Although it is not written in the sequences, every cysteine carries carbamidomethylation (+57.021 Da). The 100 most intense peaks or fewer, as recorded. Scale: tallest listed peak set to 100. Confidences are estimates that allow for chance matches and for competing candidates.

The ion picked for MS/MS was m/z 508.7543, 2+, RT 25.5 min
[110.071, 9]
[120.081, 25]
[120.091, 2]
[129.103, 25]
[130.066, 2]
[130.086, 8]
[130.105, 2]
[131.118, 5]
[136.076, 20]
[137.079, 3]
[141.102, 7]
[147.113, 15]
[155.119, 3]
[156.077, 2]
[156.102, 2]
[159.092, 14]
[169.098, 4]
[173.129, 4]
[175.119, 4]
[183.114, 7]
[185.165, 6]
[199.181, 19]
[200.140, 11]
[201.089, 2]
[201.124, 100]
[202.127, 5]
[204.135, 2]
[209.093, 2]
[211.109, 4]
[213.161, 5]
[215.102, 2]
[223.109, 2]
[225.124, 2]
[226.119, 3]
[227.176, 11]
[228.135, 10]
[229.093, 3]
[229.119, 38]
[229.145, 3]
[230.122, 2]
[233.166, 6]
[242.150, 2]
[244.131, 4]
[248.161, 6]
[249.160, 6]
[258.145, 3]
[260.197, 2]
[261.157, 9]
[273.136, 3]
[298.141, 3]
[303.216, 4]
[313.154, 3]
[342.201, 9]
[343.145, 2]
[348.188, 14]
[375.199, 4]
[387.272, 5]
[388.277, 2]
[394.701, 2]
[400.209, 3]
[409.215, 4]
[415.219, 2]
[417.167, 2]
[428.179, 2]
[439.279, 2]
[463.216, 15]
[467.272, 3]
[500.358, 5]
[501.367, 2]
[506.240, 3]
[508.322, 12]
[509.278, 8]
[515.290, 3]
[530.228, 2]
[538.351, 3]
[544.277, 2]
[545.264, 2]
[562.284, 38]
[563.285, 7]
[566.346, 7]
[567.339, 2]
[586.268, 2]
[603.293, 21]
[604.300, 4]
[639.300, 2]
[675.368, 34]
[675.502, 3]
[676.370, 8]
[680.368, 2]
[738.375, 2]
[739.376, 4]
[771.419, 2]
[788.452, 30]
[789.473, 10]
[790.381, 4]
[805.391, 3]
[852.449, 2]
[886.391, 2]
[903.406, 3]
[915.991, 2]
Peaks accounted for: 147.113 y1, 261.157 y2, 375.199 y3, 506.240 y4, 603.293 y5, 228.135 b2, 129.103 y1-H2O, 130.086 y1-NH3, 244.131 y2-NH3, 586.268 y5-NH3, 886.391 y7-NH3, 211.109 b2-NH3, 200.140 a2, 159.092 Imm-W, 130.105 y1-H2O+i, 604.300 y5+i
Match: INWPMNNK [99%]
Mods: none | Matched intensity: 18% | Bonds covered: 6 of 7 | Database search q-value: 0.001

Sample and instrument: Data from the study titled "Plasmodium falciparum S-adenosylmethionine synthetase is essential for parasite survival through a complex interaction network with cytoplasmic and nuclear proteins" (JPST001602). Recorded for this sample: organism: Plasmodium falciparum; strain: NF54; extract: streptavidin pull-down of biotinylated proteins; method: nanoLC-MS/MS Orbitrap Exploris 480 DDA positive mode. Digested with trypsin. The data were collected using HCD fragmentation.